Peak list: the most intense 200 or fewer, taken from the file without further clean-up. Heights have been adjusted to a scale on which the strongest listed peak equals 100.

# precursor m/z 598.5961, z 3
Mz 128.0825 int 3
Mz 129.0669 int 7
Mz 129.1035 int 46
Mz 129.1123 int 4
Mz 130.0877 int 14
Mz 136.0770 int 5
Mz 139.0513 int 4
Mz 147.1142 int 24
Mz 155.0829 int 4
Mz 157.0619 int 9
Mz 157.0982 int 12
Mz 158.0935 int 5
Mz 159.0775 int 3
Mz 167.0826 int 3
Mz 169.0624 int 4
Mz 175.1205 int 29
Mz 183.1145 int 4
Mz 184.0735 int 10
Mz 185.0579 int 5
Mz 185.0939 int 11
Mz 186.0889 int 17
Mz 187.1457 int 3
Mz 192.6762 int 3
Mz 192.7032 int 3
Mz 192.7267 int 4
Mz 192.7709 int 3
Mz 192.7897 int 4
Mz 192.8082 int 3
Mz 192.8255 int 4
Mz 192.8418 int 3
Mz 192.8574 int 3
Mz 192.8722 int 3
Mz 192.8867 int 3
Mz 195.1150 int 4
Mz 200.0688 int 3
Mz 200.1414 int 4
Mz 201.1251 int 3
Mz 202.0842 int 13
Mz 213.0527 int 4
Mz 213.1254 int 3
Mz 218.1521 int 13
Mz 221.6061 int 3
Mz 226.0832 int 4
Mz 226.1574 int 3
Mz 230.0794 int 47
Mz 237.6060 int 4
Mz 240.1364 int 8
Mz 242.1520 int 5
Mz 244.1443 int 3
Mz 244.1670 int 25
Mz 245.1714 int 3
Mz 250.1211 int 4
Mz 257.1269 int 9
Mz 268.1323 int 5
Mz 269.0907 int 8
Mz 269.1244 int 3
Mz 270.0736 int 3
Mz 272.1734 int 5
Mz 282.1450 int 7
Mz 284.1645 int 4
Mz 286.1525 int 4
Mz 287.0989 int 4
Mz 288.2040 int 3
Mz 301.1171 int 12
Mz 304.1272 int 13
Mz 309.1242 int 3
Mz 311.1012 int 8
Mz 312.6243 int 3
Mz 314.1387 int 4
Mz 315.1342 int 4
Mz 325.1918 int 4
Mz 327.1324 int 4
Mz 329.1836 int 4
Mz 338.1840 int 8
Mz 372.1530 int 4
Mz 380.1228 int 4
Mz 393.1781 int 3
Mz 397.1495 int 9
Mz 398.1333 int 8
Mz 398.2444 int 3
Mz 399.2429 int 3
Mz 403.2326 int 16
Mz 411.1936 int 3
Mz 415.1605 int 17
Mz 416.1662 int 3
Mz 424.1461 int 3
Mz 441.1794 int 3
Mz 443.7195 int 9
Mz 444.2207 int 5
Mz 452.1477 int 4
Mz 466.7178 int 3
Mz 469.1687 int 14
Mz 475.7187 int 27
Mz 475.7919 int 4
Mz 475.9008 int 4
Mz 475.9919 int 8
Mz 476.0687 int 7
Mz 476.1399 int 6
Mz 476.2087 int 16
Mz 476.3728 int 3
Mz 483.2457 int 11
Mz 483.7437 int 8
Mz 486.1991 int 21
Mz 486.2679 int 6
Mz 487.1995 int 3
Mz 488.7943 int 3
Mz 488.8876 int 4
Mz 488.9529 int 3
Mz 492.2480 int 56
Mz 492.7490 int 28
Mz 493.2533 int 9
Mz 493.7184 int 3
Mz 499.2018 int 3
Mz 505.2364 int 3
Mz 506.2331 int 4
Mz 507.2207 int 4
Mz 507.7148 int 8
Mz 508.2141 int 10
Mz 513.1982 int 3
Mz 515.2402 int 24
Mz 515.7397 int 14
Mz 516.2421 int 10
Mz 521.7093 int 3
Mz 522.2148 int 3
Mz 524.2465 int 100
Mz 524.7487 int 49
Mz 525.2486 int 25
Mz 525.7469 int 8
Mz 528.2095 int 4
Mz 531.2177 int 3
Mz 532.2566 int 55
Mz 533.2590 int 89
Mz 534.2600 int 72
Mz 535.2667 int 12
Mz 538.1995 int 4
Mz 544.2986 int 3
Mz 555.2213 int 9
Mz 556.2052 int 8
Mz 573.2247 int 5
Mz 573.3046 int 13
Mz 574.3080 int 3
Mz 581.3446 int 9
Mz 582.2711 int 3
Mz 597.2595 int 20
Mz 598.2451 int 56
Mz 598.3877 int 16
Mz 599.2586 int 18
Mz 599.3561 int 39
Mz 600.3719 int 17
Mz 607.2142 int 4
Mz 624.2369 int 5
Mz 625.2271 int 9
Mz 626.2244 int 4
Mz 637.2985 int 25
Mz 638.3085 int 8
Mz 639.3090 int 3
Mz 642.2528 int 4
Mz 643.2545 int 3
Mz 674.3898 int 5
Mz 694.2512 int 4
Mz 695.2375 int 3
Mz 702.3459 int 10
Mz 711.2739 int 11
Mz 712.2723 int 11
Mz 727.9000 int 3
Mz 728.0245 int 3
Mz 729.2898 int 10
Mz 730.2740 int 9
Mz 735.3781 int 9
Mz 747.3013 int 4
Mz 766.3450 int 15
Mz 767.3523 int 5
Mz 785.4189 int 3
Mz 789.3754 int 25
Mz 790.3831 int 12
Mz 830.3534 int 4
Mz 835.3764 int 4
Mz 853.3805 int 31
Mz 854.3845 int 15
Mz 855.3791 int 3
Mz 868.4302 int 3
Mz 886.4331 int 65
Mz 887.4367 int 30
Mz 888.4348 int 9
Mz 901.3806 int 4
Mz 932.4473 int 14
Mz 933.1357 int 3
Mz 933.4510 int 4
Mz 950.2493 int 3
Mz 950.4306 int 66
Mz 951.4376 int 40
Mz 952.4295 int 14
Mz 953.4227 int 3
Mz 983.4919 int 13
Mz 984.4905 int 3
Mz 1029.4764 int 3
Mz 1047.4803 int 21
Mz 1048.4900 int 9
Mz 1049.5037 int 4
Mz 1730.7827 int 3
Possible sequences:
1. NDGQASSSPPSESM(+15.99)GQAK [99%]
Mods: oxidation on M14
Elemental formula: C69H112N22O32S
Precursor error: +7.3 ppm
Cleavages seen: 13 of 17
Protein match: Protein SLX4IP (SLX4IP, Q5VYV7)
Position in protein: 206-223
Protein's organism: Homo sapiens
Residues the ladder does not order: N1-D2, S13-M14, G15-Q16
Fragment assignments: 129.1035 [y1-H2O+]; 130.0877 [y1-NH3+]; 147.1142 [y1+]; 200.1414 [y2-H2O+]; 201.1251 [y2-NH3+]; 202.0842 [a2+]; 213.0527 [b2-NH3+]; 218.1521 [y2+]; 230.0794 [b2+]; 257.1269 [int. GQA]; 269.0907 [b3-H2O+]; 270.0736 [b3-NH3+]; 282.1450 [int. SPP]; 287.0989 [b3+]; 301.1171 [int. DGQ]; 314.1387 [int. PSE]; 329.1836 [y3-NH3+]; 372.1530 [int. DGQA]; 397.1495 [b4-H2O+]; 398.1333 [b4-NH3+]; 403.2326 [y4+]; 411.1936 [int. PPSE]; 415.1605 [b4+]; 416.1662 [b4+ 13C]; 443.7195 [y9-CH4SO++]; 444.2207 [y9-CH4SO++ 13C]; 466.7178 [y9-H2O++]; 469.1687 [b5-NH3+]; 475.7187 [y9++]; 486.1991 [b5+]; 486.2679 [y5-CH4SO+]; 487.1995 [b5+ 13C]; 492.2480 [y10-CH4SO++]; 492.7490 [y10-CH4SO++ 13C]; 493.2533 [y10-CH4SO++ 13C2]; 515.2402 [y10-H2O++]; 515.7397 [y10-H2O++ 13C]; 516.2421 [y10-H2O++ 13C2]; 524.2465 [y10++]; 524.7487 [y10++ 13C]; 525.2486 [y10++ 13C2]; 525.7469 [y10++ 13C3]; 555.2213 [b6-H2O+]; 556.2052 [b6-NH3+]; 573.2247 [b6+]; 573.3046 [y6-CH4SO+]; 574.3080 [y6-CH4SO+ 13C]; 637.2985 [y6+]; 642.2528 [b7-H2O+]; 643.2545 [b7-H2O+ 13C]; 702.3459 [y7-CH4SO+]; 729.2898 [b8-H2O+]; 730.2740 [b8-NH3+]; 747.3013 [b8+]; 766.3450 [y7+]; 767.3523 [y7+ 13C]; 789.3754 [y8-CH4SO+]; 790.3831 [y8-CH4SO+ 13C]; 835.3764 [y8-H2O+]; 853.3805 [y8+]; 854.3845 [y8+ 13C]; 886.4331 [y9-CH4SO+]; 887.4367 [y9-CH4SO+ 13C]; 888.4348 [y9-CH4SO+ 13C2]; 950.4306 [y9+]; 951.4376 [y9+ 13C]; 983.4919 [y10-CH4SO+]; 984.4905 [y10-CH4SO+ 13C]; 1029.4764 [y10-H2O+]; 1047.4803 [y10+]; 1048.4900 [y10+ 13C]

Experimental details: This sample is of Homo sapiens origin. Sample conditions: strain: HEK293T; material: cells; genotype: stable expression of C-terminal SFB-tagged SLX4IP; treatment: untreated; extract: tandem affinity purification (streptavidin and S-protein beads). For digestion, trypsin was used. Instrument and fragmentation method: Q Exactive, HCD.